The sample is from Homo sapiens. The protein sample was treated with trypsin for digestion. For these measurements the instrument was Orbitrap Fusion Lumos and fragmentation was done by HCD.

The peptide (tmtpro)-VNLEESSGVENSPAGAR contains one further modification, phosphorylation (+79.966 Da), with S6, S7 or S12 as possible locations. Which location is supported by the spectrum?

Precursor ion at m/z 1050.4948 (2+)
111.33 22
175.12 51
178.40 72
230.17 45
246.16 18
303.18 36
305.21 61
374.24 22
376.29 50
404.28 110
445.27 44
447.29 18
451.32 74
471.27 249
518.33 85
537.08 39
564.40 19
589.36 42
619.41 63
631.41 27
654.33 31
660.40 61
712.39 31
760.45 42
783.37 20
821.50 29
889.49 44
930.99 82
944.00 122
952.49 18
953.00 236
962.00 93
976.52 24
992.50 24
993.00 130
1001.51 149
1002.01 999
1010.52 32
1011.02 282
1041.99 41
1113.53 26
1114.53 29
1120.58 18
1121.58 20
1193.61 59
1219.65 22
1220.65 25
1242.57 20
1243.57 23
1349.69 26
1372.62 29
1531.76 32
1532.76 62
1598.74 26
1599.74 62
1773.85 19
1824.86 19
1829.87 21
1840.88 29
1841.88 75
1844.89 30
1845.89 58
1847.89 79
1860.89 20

The fragment evidence, b(8) at 1120.58 and b(9) at 1219.65, agrees with S12 but not with S7. The observation of b(6) at 976.52, b(8) at 1120.58 and b(9) at 1219.65 is consistent with S12 and inconsistent with S6. The modified site is S12, giving (tmtpro)-VNLEESSGVENS(ph)PAGAR.

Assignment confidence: confident, 99%
Interpreted peaks: 175.12 y(1), 246.16 y(2), 303.18 y(3), 305.21 cleaved tag, 376.29 a(1), 404.28 b(1), 471.27 y(5), 518.33 b(2), 631.41 b(3), 654.33 y(7)-H3PO4, 760.45 b(4), 783.37 y(8)-H3PO4, 889.49 b(5), 976.52 b(6), 1001.51 prec-H3PO4 2+, 1041.99 prec-NH3 2+, 1113.53 y(12)-H3PO4, 1114.53 y(12)-H3PO4 isotope, 1120.58 b(8), 1121.58 b(8) isotope, 1219.65 b(9), 1220.65 b(9) isotope, 1242.57 y(13)-H3PO4, 1243.57 y(13)-H3PO4 isotope, 1531.76 b(12)-H3PO4, 1598.74 y(16)-H3PO4